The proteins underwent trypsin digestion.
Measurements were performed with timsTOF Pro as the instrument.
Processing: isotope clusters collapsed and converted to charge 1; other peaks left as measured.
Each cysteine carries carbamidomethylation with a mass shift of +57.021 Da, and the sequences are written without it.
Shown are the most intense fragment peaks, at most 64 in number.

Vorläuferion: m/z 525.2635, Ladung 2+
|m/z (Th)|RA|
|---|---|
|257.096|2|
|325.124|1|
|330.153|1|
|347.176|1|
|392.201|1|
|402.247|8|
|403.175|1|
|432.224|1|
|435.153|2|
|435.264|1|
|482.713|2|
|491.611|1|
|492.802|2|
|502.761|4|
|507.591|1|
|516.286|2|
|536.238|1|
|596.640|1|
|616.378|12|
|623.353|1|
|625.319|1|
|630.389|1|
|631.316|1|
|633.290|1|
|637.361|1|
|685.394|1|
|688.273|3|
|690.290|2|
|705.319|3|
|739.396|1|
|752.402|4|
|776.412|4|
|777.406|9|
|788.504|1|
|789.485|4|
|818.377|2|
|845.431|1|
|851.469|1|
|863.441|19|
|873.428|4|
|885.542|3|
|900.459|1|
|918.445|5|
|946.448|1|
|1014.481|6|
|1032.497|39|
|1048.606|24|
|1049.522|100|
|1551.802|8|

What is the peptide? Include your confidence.
WSCK[+86.0368]GLGR (0.90)

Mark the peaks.
402.247,y4
432.224,y7^2
616.378,y5
688.273,b5-NH3
776.412,y6
845.431,y7-H2O
863.441,y7
1049.522,p